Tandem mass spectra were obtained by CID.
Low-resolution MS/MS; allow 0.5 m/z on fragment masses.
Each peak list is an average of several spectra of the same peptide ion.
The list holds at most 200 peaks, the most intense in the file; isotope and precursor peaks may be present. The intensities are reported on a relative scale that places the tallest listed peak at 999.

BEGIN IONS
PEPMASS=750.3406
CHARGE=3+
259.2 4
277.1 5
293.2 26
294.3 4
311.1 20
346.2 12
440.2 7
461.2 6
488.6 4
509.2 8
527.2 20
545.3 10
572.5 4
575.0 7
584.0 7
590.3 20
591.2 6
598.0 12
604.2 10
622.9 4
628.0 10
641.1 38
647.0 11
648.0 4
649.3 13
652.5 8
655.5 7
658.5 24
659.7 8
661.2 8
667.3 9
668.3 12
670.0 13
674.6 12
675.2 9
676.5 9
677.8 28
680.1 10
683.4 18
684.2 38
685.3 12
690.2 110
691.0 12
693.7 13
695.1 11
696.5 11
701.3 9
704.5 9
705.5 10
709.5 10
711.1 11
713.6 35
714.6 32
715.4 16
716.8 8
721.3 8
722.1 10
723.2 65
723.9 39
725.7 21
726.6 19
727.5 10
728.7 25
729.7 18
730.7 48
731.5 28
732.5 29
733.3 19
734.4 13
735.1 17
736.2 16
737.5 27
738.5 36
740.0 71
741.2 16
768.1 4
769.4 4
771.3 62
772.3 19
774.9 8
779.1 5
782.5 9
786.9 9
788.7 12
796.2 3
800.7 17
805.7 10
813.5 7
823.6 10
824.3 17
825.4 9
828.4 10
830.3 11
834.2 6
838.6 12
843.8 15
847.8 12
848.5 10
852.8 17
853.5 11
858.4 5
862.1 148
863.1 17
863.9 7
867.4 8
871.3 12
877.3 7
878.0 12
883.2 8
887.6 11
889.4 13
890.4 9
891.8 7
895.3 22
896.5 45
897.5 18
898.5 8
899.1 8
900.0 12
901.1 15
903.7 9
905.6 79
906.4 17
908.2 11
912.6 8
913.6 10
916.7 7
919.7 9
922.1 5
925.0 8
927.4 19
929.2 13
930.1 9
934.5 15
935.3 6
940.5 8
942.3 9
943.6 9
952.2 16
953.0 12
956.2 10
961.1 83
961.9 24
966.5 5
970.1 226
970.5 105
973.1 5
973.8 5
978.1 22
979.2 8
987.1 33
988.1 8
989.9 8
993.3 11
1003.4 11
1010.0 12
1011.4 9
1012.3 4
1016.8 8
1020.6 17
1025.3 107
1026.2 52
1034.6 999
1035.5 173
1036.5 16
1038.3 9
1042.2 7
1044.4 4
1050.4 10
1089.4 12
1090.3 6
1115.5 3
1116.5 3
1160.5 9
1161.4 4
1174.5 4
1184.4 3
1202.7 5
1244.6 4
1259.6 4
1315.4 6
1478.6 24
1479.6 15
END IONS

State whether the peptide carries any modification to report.
None.

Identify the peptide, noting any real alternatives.
1. YLSAEFLAGHPEYPFSEEY [very strong]

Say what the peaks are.
- y_2-18, 293.2
- b_12(2+), 658.5
- y_11(2+), 677.8
- y_12(2+), 713.6
- b_13(2+), 740.0
- y_6, 771.3
- y_6+i, 772.3
- b_15(2+), 862.1
- b_8, 895.3
- b_16-18(2+), 896.5
- b_16(2+), 905.6
- b_17-18(2+), 961.1
- b_17(2+), 970.1
- y_17-18(2+), 978.1
- y_17(2+), 987.1
- b_18-18(2+), 1025.3
- b_18(2+), 1034.6
- b_13, 1478.6
- b_13+i, 1479.6

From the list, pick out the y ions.
y6, y11, y12 and y17.